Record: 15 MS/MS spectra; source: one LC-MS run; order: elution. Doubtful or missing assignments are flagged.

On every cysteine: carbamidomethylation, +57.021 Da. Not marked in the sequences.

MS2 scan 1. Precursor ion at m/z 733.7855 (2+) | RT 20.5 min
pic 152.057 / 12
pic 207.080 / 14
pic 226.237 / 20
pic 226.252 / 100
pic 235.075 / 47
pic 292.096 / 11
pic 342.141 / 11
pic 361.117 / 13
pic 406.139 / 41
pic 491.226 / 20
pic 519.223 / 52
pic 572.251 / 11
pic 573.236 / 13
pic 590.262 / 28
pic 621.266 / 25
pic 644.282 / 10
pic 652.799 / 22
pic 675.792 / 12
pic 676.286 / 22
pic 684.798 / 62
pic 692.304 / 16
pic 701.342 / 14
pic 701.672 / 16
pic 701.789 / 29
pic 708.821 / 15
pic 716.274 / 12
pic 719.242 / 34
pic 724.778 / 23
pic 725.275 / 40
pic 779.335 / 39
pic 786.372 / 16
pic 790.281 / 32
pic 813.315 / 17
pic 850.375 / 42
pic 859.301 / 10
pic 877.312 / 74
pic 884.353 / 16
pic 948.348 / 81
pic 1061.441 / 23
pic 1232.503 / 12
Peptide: M[Oxidation]SGNLASAGSNS[Phospho]M[Oxidation]K (confidence 0.75); or M[Oxidation]SGNLASAGS[Phospho]NSM[Oxidation]K (confidence 0.25)
Positional isomers that this scan does not fully resolve.
Protein: (thale cress) hypothetical protein (AXX17_At1g73560, A0A178WI32)
Residues: 88-101
Neutral mass: 1465.556 Da
What each peak is, taking the likeliest candidate:
207.080 a2
235.075 b2
292.096 b3
342.141 b4-CH4SO
406.139 b4
491.226 a5
519.223 b5
572.251 b6-H2O
573.236 b6-NH3
590.262 b6
621.266 y6-H3PO4
684.798 prec-H3PO4^2
692.304 y7-H3PO4
701.789 prec-CH4SO^2
719.242 y6
724.778 prec-H2O^2
725.275 prec-NH3^2
779.335 y8-H3PO4
790.281 y7
813.315 y8-CH4SO
850.375 y9-H3PO4
859.301 y8-H2O
877.312 y8
884.353 y9-CH4SO
948.348 y9
1061.441 y10
1232.503 y12

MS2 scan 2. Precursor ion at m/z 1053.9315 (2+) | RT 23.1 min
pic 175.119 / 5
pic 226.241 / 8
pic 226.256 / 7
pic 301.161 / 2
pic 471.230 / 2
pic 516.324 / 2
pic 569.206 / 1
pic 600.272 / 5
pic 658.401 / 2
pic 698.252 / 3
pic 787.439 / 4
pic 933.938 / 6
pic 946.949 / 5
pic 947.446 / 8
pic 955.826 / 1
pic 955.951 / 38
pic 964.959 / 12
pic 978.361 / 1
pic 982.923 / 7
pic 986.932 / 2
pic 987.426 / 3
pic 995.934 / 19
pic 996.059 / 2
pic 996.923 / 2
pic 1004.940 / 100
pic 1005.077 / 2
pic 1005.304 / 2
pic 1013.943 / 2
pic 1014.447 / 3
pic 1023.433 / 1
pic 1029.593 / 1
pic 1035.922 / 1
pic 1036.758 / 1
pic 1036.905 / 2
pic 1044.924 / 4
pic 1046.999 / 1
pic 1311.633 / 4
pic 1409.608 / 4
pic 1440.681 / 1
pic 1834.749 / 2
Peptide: SGRTS[Phospho]EPNS[Phospho]EDEAAGVGKR (confidence 0.55); or SGRT[Phospho]SEPNS[Phospho]EDEAAGVGKR (confidence 0.30); or S[Phospho]GRTSEPNS[Phospho]EDEAAGVGKR (confidence 0.05)
Positional isomers that this scan does not fully resolve.
Neutral mass: 2105.848 Da
What each peak is, taking the likeliest candidate:
175.119 y1
301.161 b3
471.230 b5-H3PO4
516.324 y5
569.206 b5
600.272 b6-H3PO4
658.401 y7
698.252 b6
787.439 y8
978.361 b9-H3PO4
1004.940 prec-H3PO4^2
1044.924 prec-H2O^2
1311.633 y13-H3PO4
1409.608 y13
1440.681 y14-H3PO4
1834.749 b18-H3PO4

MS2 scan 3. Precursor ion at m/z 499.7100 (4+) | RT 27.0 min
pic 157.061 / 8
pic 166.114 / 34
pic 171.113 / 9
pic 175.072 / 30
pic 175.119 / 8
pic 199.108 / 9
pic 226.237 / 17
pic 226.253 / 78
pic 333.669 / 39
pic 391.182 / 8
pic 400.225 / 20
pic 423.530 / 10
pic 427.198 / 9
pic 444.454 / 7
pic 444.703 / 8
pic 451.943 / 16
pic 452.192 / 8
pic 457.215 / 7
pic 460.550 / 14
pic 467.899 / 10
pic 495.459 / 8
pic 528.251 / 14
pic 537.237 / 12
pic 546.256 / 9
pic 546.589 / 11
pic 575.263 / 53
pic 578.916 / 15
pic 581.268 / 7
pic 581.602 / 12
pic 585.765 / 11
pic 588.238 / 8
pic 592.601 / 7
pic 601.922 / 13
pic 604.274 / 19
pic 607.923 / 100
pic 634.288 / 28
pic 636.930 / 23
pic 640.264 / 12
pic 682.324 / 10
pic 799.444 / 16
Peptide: SSSGSRS[Phospho]PPYEDGYDRR (confidence 0.65); or SSSGS[Phospho]RSPPYEDGYDRR (confidence 0.15); or SSS[Phospho]GSRSPPYEDGYDRR (confidence 0.10)
Positional isomers that this scan does not fully resolve.
Neutral mass: 1994.811 Da
What each peak is, taking the likeliest candidate:
157.061 b2-H2O
166.114 y2^2
175.072 b2
175.119 y1
333.669 y5^2
391.182 y6^2
495.459 prec-NH3^4
537.237 y8^2
578.916 y14^3
585.765 y9^2
607.923 y15^3
634.288 y10^2
636.930 y16^3

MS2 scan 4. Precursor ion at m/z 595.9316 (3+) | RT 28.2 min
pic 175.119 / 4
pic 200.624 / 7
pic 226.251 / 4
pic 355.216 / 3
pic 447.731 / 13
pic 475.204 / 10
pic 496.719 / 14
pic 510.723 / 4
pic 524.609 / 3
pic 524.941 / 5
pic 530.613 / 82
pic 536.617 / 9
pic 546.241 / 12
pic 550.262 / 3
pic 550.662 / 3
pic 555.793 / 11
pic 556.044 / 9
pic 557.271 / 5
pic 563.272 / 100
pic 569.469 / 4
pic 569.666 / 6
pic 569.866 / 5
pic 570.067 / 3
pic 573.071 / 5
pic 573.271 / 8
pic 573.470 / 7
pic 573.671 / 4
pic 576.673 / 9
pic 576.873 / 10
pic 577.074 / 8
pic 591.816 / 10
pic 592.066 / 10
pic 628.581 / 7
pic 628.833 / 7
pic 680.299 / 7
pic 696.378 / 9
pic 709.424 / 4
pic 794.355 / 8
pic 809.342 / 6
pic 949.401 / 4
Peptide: RAAS[Phospho]GSLAPPNADRS[Phospho]R (confidence 0.30); or RAASGS[Phospho]LAPPNADRS[Phospho]R (confidence 0.30)
Positional isomers that this scan does not fully resolve.
Neutral mass: 1784.773 Da
What each peak is, taking the likeliest candidate:
175.119 y1
200.624 y3-H3PO4^2
447.731 y8-H3PO4^2
496.719 y8^2
563.272 prec-H3PO4^3
696.378 b8-H3PO4
794.355 b8

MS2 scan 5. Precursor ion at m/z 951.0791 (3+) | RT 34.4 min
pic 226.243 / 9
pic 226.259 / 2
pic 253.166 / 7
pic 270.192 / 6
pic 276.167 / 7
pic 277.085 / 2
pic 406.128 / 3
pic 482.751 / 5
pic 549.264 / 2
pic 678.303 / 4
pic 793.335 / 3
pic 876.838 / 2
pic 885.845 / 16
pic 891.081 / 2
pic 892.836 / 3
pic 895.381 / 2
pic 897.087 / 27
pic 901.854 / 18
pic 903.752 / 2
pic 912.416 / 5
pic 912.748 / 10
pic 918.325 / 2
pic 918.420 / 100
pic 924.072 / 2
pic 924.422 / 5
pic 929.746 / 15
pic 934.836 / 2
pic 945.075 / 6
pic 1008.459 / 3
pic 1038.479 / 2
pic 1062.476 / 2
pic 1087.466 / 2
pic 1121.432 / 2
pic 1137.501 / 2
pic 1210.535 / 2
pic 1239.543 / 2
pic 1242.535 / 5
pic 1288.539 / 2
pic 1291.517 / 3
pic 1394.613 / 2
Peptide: IRPAGS[Phospho]REDM[Oxidation]TFGAEESKDESGETR (confidence 0.90)
Monoisotopic mass: 2850.2127 Da
Share of listed intensity explained: 61%
Bonds covered: 9 of 24
Neutral mass: 2850.215 Da
What each peak is:
253.166 b2-NH3
270.192 b2
276.167 y2
482.751 b9-H3PO4^2
549.264 y5
678.303 y6
793.335 y7
895.381 y16^2
918.420 prec-H3PO4^3
929.746 prec-CH4SO^3
945.075 prec-H2O^3
1008.459 y9
1038.479 b19-H3PO4^2
1062.476 b9
1087.466 b19^2
1137.501 y10
1239.543 b23-H3PO4^2
1242.535 y23-H3PO4^2
1288.539 b23^2
1291.517 y23^2
1394.613 y13

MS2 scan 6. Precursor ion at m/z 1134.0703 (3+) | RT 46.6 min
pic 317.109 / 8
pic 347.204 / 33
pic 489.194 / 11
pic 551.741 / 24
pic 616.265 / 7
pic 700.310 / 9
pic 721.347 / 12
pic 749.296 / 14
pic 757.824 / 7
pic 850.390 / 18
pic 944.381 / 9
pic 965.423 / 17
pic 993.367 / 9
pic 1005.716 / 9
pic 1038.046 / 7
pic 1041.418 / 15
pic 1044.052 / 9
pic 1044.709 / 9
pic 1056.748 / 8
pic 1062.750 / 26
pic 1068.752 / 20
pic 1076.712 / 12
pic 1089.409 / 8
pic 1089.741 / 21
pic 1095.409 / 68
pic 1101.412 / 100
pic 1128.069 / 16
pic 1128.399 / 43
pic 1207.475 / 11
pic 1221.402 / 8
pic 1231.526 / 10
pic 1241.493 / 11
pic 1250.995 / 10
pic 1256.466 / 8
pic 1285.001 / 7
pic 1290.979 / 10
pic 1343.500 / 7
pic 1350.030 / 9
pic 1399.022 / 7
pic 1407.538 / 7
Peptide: TASNDES[Phospho]SSFDGHDEEDS[Phospho]VEHDESTADTAR (confidence 0.35); or TASNDESS[Phospho]SFDGHDEEDS[Phospho]VEHDESTADTAR (confidence 0.25); or TASNDESSS[Phospho]FDGHDEEDS[Phospho]VEHDESTADTAR (confidence 0.25)
Positional isomers that this scan does not fully resolve.
Neutral mass: 3399.189 Da
What each peak is, taking the likeliest candidate:
317.109 internal SND
347.204 y3
489.194 b5
551.741 y10^2
616.265 y11^2
700.310 y13-H3PO4^2
721.347 y7
749.296 y13^2
757.824 y14-H3PO4^2
850.390 y8
944.381 y17-H3PO4^2
965.423 y9
993.367 y17^2
1041.418 y19-H3PO4^2
1076.712 y28^3
1101.412 prec-H3PO4^3
1128.069 prec-H2O^3
1128.399 prec-NH3^3
1221.402 b11
1231.526 y11
1256.466 y22-NH3^2

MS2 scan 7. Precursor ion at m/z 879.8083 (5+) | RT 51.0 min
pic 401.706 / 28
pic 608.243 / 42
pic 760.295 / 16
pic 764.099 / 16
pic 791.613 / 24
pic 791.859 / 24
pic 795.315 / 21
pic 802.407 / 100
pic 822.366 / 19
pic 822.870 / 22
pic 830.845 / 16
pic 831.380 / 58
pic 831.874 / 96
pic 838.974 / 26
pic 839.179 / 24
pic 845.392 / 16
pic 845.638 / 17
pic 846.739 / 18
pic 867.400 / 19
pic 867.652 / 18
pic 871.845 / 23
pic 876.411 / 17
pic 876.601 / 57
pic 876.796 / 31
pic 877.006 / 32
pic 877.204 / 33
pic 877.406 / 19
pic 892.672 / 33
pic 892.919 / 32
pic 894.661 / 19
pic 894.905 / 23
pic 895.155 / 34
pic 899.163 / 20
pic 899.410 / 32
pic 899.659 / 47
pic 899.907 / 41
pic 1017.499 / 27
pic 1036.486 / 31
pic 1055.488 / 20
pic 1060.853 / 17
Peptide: HDPDDNHQQQPSPSSSSSLFSLHQHQQLSQSQPQSQSQK (confidence 0.60)
Neutral mass: 4394.005 Da
What each peak is:
401.706 y7^2
608.243 b10^2
802.407 y7
1017.499 y9
1060.853 y29^3

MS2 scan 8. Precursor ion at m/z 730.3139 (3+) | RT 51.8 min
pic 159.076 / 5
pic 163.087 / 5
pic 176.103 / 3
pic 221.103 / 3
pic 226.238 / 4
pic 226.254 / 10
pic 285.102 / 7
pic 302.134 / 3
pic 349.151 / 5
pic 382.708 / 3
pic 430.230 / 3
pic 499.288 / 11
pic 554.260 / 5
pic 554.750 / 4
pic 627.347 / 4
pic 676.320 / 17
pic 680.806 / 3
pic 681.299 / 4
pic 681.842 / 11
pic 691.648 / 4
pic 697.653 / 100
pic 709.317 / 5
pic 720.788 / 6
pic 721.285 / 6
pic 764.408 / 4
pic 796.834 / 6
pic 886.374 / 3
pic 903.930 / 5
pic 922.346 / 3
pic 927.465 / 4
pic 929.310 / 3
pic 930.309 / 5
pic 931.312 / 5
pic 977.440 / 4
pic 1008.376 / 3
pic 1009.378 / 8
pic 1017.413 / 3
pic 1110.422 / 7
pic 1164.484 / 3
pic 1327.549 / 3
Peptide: HM[Oxidation]IQEGSSMFYHQPSS[Phospho]VK (confidence 0.50); or HM[Oxidation]IQEGSSMFYHQPS[Phospho]SVK (confidence 0.40)
Positional isomers that this scan does not fully resolve.
Neutral mass: 2187.920 Da
What each peak is, taking the likeliest candidate:
221.103 b2-CH4SO
285.102 b2
382.708 y7-H3PO4^2
499.288 y5-H3PO4
627.347 y6-H3PO4
697.653 prec-H3PO4^3
764.408 y7-H3PO4
796.834 b13^2
886.374 b8
903.930 y16-H3PO4^2
927.465 y8-H3PO4
977.440 y17-H3PO4^2
1017.413 b9
1164.484 b10
1327.549 b11

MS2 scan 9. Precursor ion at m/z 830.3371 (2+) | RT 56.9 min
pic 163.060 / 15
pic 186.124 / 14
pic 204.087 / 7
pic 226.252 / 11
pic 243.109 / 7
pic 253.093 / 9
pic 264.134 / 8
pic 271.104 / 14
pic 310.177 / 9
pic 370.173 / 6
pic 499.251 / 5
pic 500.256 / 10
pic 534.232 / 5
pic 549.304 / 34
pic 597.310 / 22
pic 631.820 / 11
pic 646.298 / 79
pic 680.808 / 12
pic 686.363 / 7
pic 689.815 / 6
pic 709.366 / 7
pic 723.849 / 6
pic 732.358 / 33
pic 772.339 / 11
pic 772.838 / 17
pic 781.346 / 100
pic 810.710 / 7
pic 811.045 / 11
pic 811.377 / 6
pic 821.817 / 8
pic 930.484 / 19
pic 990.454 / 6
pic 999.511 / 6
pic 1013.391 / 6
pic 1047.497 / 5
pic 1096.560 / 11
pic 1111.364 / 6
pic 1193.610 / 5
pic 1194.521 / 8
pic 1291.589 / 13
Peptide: NSS[Phospho]PPS[Phospho]PFHPAAYK (confidence 0.90); or NS[Phospho]SPPS[Phospho]PFHPAAYK (confidence 0.05)
Positional isomers that this scan does not fully resolve.
Monoisotopic mass: 1658.6531 Da
Share of listed intensity explained: 62%
Bonds covered: 5 of 13
Neutral mass: 1658.660 Da
What each peak is, taking the likeliest candidate:
271.104 b3-H3PO4
310.177 y2
500.256 y9-H3PO4^2
549.304 y5
597.310 y11-H3PO4^2
646.298 y11^2
680.808 y12-H3PO4^2
686.363 y6
781.346 prec-H3PO4^2
821.817 prec-NH3^2
930.484 y8
999.511 y9-H3PO4
1013.391 b9-H3PO4
1096.560 y10-H3PO4
1111.364 b9
1193.610 y11-H3PO4
1291.589 y11

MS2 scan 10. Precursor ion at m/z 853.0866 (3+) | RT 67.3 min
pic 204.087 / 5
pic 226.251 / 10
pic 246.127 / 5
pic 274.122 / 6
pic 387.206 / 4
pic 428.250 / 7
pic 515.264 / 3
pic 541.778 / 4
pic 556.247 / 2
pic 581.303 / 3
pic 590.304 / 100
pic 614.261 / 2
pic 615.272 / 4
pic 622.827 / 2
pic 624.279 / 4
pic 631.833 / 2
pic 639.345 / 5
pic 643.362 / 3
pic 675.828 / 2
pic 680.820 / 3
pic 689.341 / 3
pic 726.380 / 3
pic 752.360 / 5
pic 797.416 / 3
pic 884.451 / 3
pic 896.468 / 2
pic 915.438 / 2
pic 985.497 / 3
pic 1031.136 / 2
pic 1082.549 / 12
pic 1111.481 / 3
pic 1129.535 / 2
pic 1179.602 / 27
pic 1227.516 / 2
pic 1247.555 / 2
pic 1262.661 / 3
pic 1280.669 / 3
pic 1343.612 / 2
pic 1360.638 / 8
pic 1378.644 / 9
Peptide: CLLQKPSS[Phospho]PSSLPPTSASPNPPSK (confidence 0.70); or CLLQKPS[Phospho]SPSSLPPTSASPNPPSK (confidence 0.20); or CLLQKPSSPS[Phospho]SLPPTSASPNPPSK (confidence 0.05)
Positional isomers that this scan does not fully resolve.
Neutral mass: 2556.238 Da
What each peak is, taking the likeliest candidate:
246.127 a2
274.122 b2
387.206 b3
428.250 y4
515.264 b4
541.778 y11^2
581.303 y12-H2O^2
590.304 y12^2
624.279 b11-H2O^2
639.345 y6
643.362 b5
680.820 b12-H2O^2
726.380 y7
797.416 y8
884.451 y9
896.468 b8-H3PO4
985.497 y10
1082.549 y11
1179.602 y12
1247.555 b11-H2O
1280.669 b12-H3PO4
1360.638 b12-H2O
1378.644 b12

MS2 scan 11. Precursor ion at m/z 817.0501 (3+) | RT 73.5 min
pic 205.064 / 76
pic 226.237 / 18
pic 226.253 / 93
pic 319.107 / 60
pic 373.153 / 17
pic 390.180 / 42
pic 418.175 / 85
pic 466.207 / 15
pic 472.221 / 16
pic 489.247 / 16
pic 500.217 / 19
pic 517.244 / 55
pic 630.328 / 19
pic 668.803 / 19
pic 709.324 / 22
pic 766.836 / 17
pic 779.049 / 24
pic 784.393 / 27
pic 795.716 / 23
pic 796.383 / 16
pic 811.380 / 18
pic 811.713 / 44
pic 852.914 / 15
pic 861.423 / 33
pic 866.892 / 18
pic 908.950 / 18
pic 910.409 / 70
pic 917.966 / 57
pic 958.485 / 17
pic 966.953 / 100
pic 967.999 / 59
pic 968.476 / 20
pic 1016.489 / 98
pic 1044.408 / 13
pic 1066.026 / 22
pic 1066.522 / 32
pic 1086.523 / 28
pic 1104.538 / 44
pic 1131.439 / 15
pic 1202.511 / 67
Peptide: M[Oxidation]GNVVISSLDSKPGMS[Phospho]QSSSTLK (confidence 0.25); or M[Oxidation]GNVVISSLDSKPGMSQS[Phospho]SSTLK (confidence 0.25); or M[Oxidation]GNVVISSLDSKPGMSQSS[Phospho]STLK (confidence 0.20); or M[Oxidation]GNVVISSLDSKPGMSQSSS[Phospho]TLK (confidence 0.15)
Positional isomers that this scan does not fully resolve.
Neutral mass: 2448.128 Da
What each peak is, taking the likeliest candidate:
205.064 b2
319.107 b3
390.180 a4
418.175 b4
489.247 a5
500.217 b5-NH3
517.244 b5
630.328 b6
709.324 y13^2
766.836 y14^2
784.393 prec-H3PO4^3
795.716 prec-CH4SO^3
811.380 prec-NH3^3
811.713 prec-NH3^3 iso1
861.423 y17-H3PO4^2
866.892 y16^2
910.409 y17^2
917.966 y18-H3PO4^2
966.953 y18^2
1016.489 y19^2
1066.026 y20^2
1066.522 y20^2 iso1
1104.538 y11-H3PO4
1202.511 y11

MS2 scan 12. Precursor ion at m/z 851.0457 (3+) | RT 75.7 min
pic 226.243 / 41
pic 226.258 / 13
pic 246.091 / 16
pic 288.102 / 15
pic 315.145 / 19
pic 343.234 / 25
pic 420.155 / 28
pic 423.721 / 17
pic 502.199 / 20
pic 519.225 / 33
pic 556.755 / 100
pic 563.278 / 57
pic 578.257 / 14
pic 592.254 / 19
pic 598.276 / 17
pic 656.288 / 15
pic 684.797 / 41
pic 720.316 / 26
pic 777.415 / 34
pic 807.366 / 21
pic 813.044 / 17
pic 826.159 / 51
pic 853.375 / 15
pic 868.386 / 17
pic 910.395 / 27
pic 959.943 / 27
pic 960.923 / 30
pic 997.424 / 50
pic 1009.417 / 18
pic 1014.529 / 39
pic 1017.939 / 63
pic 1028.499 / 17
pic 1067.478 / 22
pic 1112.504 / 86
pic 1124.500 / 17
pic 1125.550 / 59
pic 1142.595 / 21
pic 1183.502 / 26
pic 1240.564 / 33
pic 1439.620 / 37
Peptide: IGGPHGM[Oxidation]AMEWQGAPAS[Phospho]PSSYPVK (confidence 0.55); or IGGPHGMAM[Oxidation]EWQGAPAS[Phospho]PSSYPVK (confidence 0.35)
Positional isomers that this scan does not fully resolve.
Protein: KH domain-containing protein At3g08620 (At3g08620, Q8GYR4)
Residues: 111-134
Neutral mass: 2550.115 Da
What each peak is, taking the likeliest candidate:
315.145 internal WQ
343.234 y3
423.721 y8-H3PO4^2
556.755 y10^2
592.254 b11^2
656.288 b12^2
684.797 b13^2
720.316 b14^2
777.415 y7
868.386 b9
997.424 b10
1014.529 y10-H3PO4
1112.504 y10
1142.595 y12-H3PO4
1183.502 b11
1240.564 y12
1439.620 b14

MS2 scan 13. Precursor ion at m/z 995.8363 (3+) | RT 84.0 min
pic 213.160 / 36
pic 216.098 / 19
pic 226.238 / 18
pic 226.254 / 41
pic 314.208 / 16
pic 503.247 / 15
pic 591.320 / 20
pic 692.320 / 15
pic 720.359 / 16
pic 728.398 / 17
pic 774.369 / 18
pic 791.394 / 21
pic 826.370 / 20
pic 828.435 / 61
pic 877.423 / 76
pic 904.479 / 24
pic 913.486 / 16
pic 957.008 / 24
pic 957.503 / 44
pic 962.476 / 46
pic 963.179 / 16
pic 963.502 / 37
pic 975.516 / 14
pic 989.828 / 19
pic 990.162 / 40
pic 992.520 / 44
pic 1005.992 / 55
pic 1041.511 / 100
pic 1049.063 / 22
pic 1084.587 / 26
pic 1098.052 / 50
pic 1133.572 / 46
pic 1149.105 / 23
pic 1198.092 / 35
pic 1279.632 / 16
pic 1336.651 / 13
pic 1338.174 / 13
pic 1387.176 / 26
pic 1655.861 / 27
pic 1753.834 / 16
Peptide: VLTNYEAIASGLPGTSSQIEKPKS[Phospho]ETGK (confidence 0.60); or VLTNYEAIASGLPGTSSQIEKPKSET[Phospho]GK (confidence 0.30)
Positional isomers that this scan does not fully resolve.
Neutral mass: 2984.487 Da
What each peak is, taking the likeliest candidate:
213.160 b2
216.098 internal TN
314.208 b3
503.247 y5-H3PO4
591.320 b5
720.359 b6
728.398 y7-H3PO4
774.369 b7-NH3
791.394 b7
826.370 y7
828.435 y16-H3PO4^2
877.423 y16^2
904.479 b8
913.486 y18-H3PO4^2
957.008 y19-H3PO4^2
957.503 b9-H2O
962.476 y18^2
963.179 prec-H3PO4^3
975.516 b9
989.828 prec-H2O^3
990.162 prec-NH3^3
992.520 y20-H3PO4^2
1005.992 y19^2
1041.511 y20^2
1049.063 y21-H3PO4^2
1084.587 y22-H3PO4^2
1098.052 y21^2
1133.572 y22^2
1149.105 y23-H3PO4^2
1198.092 y23^2
1279.632 y24^2
1336.651 y25^2
1338.174 y26-H3PO4^2
1387.176 y26^2
1655.861 y16-H3PO4
1753.834 y16

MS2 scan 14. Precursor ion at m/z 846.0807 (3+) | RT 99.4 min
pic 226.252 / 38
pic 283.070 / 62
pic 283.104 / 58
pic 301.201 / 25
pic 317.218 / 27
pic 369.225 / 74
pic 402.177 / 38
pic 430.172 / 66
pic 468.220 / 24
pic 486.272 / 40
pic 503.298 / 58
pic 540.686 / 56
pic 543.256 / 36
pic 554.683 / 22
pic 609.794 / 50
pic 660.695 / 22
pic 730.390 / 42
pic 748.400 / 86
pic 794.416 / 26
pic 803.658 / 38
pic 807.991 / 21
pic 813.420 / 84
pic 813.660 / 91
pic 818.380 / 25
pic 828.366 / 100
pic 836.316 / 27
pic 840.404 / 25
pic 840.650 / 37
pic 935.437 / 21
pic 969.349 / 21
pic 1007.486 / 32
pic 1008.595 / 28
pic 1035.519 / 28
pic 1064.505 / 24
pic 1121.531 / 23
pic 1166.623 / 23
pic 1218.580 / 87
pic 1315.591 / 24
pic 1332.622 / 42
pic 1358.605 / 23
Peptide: [Gln->pyro-Glu]-QRAEALAALTSAFNSSPSSKS[Phospho]PPR (confidence 0.40); or [Gln->pyro-Glu]-QRAEALAALTSAFNSSPSS[Phospho]KSPPR (confidence 0.10)
Positional isomers that this scan does not fully resolve.
Neutral mass: 2535.220 Da
What each peak is, taking the likeliest candidate:
369.225 y3
468.220 b4
794.416 b8
813.420 prec-H3PO4^3
840.404 prec-NH3^3
935.437 y8
1035.519 b21-H3PO4^2
1166.623 b12

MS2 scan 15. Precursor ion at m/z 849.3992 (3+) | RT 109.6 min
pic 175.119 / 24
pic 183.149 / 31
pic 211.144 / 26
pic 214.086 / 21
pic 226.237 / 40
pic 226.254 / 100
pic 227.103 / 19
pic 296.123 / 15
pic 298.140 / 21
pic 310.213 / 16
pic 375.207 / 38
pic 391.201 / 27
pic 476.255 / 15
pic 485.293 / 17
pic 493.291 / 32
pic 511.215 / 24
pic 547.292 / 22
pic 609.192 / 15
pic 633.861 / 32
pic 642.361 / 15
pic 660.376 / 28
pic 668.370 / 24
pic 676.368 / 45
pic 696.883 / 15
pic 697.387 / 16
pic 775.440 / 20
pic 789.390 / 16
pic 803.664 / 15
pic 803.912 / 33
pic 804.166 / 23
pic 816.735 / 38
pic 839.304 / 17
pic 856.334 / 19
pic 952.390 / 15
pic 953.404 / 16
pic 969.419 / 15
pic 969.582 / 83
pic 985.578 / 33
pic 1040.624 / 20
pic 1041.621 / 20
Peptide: FM[Oxidation]NDNFAISGS[Phospho]PEAPLVIATPMK (confidence 0.98)
Monoisotopic mass: 2545.1634 Da
Share of listed intensity explained: 55%
Bonds covered: 9 of 22
Neutral mass: 2545.176 Da
What each peak is:
183.149 internal PL-CO
211.144 internal PL
227.103 internal PE
298.140 internal PEA
310.213 internal PLV
375.207 y3
476.255 y4
485.293 y9^2
547.292 y5
633.861 y12^2
642.361 y6-H2O
660.376 y6
668.370 y13-H3PO4^2
696.883 y14-H3PO4^2
697.387 y14-H3PO4^2 iso1
789.390 y15^2
816.735 prec-H3PO4^3
839.304 b7-NH3
856.334 b7
952.390 b8-NH3
969.419 b8
969.582 y9
1040.624 y10
1041.621 y10 iso1

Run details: The analysed material came from Arabidopsis thaliana. Sample details: strain: Col-0; genotype: wild type; material: shoot; treatment: abscisic acid (ABA); dose: 50 µM; time: 90 min; extract: phosphopeptide enrichment (HAMMOC). Enzymatic digestion was performed using trypsin. Run on Q Exactive, fragmented with HCD.